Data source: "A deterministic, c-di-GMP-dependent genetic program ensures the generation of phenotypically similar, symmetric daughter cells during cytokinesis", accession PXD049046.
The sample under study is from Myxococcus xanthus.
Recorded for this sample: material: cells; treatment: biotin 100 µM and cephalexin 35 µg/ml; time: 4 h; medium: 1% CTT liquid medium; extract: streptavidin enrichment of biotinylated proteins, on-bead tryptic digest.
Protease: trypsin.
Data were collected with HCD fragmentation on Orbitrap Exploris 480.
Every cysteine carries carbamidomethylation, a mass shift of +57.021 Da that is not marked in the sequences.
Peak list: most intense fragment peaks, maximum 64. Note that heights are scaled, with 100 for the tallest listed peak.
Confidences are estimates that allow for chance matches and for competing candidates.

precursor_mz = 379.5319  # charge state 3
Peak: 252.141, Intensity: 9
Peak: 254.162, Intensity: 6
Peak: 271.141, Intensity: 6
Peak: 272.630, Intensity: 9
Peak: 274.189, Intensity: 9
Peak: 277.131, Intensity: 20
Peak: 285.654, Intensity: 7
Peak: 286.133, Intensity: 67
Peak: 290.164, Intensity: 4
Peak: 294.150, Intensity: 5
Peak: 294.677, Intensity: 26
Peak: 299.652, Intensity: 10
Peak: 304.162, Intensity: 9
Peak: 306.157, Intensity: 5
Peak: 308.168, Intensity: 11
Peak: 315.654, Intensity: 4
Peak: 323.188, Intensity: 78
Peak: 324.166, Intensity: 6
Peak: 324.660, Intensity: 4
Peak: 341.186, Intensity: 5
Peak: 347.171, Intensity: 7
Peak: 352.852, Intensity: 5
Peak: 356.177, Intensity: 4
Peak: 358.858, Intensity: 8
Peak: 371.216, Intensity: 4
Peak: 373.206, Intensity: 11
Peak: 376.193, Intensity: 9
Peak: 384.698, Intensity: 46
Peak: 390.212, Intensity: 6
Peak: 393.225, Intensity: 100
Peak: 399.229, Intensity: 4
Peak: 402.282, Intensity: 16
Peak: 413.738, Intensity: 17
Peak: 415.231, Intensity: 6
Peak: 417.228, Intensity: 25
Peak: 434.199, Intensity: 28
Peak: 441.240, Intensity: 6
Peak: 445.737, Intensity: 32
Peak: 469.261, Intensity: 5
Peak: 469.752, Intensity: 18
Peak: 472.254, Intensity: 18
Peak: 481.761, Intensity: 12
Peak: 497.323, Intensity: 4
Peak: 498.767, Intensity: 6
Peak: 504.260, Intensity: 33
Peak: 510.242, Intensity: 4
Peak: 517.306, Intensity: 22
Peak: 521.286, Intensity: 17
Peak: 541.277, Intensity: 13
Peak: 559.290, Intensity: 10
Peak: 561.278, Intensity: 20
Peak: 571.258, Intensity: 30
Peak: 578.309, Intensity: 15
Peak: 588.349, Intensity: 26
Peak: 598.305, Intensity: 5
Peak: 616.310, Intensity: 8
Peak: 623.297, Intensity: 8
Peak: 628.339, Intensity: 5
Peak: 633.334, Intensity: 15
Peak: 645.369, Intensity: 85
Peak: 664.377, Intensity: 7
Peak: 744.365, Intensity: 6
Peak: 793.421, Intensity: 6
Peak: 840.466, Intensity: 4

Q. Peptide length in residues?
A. It has 11 residues.

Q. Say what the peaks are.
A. b6-H2O^2 at 271.141, y9^3 at 294.150, b7-H2O^2 at 299.652, y6-H2O^2 at 324.166, y6-NH3^2 at 324.660, b3-NH3 at 341.186, internal QFA at 347.171, y3-NH3 at 376.193, y3 at 393.225, b4 at 415.231, b5 at 472.254, y4-NH3 at 504.260, y4 at 521.286, b6-H2O at 541.277, b6 at 559.290, y5-NH3 at 561.278, y5 at 578.309, b7-H2O at 598.305, b7 at 616.310, b8 at 744.365

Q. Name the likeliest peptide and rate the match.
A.
#1 KQTGGSGQFAR | 99%